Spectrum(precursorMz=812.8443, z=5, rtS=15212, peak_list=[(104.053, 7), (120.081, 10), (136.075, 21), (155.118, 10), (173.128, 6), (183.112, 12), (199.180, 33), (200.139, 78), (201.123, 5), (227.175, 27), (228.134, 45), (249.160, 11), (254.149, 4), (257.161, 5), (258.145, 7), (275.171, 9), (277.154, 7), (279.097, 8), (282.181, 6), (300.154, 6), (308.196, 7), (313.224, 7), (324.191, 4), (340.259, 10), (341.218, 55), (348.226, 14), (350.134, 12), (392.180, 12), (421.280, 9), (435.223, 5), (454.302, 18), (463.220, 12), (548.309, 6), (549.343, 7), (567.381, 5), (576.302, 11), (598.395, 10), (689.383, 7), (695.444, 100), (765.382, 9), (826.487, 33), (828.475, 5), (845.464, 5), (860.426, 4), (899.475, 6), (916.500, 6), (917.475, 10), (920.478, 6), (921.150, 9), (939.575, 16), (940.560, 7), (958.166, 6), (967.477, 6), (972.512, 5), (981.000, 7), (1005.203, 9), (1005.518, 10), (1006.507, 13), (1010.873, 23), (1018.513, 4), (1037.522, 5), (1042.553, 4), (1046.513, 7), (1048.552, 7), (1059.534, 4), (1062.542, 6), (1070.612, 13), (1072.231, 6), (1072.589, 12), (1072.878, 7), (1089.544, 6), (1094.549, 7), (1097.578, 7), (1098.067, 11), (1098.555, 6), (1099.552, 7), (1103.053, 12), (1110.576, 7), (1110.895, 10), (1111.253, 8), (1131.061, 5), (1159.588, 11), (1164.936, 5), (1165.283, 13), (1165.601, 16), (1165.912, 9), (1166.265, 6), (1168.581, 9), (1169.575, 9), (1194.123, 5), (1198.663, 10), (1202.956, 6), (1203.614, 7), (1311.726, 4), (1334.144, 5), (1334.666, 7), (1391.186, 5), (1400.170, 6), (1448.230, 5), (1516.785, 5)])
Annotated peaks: imm(M) at 104.053; imm(Y) at 136.075; internal LL-28 at 199.180; a2 at 200.139; internal LL at 227.175; b2 at 228.134; internal LY-28 at 249.160; y2-18 at 257.161; y2-17 at 258.145; y2 at 275.171; internal LY at 277.154; internal YD at 279.097; internal DAI at 300.154; internal PPL at 308.196; a3 at 313.224; b3-17 at 324.191; internal LLI at 340.259; b3 at 341.218; y6(2+) at 348.226; internal YDA at 350.134; internal LYD at 392.180; internal PPLI at 421.280; b4 at 454.302; internal LYDA at 463.220; b5 at 567.381; y5 at 598.395; y6 at 695.444; y7 at 826.487; b7 at 845.464; b8-17 at 899.475; b8 at 916.500; y24(3+) at 920.478; y8 at 939.575; y25(3+) at 958.166; y27(3+) at 1010.873; y28(3+) at 1048.552; y9 at 1070.612; y29(3+) at 1072.231; y30(3+) at 1110.576; y31(3+) at 1164.936; y20(2+) at 1194.123; y10 at 1198.663
First choice: NLLILYDAIGTLADSVGHHLNKPEYIQMLMPPLIQK picked at isotope +1
Confidence: very likely, 85%
Lower-ranked matches: something unlisted [long shot, 15%]
Elemental formula: C186H300N46O51S2
Matched intensity: 61%
Protein match: Transportin-1 (TNPO1, Q92973)
Protein positions: 545-580
Neutral mass: 4059.185 Da (M+1 peak)

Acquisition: The analysed material came from Homo sapiens. Proteolytic enzyme: trypsin. Spectra were acquired by HCD fragmentation.